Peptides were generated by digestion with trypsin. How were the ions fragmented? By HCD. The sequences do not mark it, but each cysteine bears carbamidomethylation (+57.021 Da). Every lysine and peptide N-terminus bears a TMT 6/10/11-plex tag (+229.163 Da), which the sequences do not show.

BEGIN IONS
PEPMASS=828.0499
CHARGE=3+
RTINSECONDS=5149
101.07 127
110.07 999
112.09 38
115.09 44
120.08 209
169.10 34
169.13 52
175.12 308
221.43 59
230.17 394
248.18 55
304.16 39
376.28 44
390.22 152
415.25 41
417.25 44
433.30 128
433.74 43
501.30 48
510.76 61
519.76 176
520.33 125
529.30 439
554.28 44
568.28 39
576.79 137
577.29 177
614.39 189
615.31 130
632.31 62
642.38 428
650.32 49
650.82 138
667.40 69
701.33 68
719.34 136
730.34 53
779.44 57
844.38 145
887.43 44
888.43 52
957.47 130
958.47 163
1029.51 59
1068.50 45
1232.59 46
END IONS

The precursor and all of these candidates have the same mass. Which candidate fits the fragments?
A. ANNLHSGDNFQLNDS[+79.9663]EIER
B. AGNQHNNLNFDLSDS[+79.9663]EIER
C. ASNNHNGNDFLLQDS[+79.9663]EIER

A

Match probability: 0.99
Matched peaks: 101.07 = immonium Q, 110.07 = immonium H, 112.09 = immonium R-NH3, 120.08 = immonium F, 175.12 = y1, 230.17 = cleaved tag, 304.16 = y2, 390.22 = b5^2+, 415.25 = b2, 417.25 = y3, 433.74 = b6^2+, 501.30 = a3, 510.76 = b8-H2O^2+, 519.76 = b8^2+, 529.30 = b3, 568.28 = b9-NH3^2+, 576.79 = b9^2+, 577.29 = b9^2+ isotope, 614.39 = a4, 615.31 = y5-H3PO4, 642.38 = b4, 650.32 = b10^2+, 730.34 = y6-H3PO4, 779.44 = b5, 844.38 = y7-H3PO4, 957.47 = y8-H3PO4, 1232.59 = y10-H3PO4